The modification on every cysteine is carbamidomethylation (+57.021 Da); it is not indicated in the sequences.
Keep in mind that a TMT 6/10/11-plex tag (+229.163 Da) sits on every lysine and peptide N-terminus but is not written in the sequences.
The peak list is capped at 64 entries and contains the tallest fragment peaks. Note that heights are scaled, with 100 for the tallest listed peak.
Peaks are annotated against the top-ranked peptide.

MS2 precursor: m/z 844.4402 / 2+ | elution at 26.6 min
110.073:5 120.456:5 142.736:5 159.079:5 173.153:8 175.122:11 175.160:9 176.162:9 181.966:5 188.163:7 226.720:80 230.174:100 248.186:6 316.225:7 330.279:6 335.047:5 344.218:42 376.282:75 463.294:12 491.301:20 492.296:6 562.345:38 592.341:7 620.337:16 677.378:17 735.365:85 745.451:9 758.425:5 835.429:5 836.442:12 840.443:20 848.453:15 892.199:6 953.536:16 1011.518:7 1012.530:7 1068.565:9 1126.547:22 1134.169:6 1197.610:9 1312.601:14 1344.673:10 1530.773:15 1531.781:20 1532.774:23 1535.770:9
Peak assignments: 376.28 [y1+], 562.35 [y3+], 677.38 [y4+], 840.44 [y5+], 953.54 [y6+], 1068.57 [y7+], 1344.67 [y9+], 344.22 [b1+], 491.30 [b2+], 620.34 [b3+], 735.37 [b4+], 848.45 [b5+], 1011.52 [b6+], 1126.55 [b7+], 1312.60 [b9+], 316.23 [a1+], 463.29 [a2+], 592.34 [a3+], 835.43 [prec-H2O++], 230.17 [intact tag], 492.30 [b2+ 13C], 1012.53 [b6+ 13C]
Suggested sequence: NFEDIYDADK
P(correct): 0.99
PTMs: only the fixed ones | Precursor mass error: +9.0 ppm | Matched intensity: 66% | Cleavages seen: 8 of 9 | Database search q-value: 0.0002 | Observed mass: 1686.866 Da

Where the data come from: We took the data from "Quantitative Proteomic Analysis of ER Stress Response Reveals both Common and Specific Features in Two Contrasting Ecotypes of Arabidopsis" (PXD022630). Material from Arabidopsis thaliana was analysed. The sample: material: whole seedlings. Enzyme used for proteolysis: trypsin. The mass spectrometer used was Q Exactive, with HCD as the fragmentation method.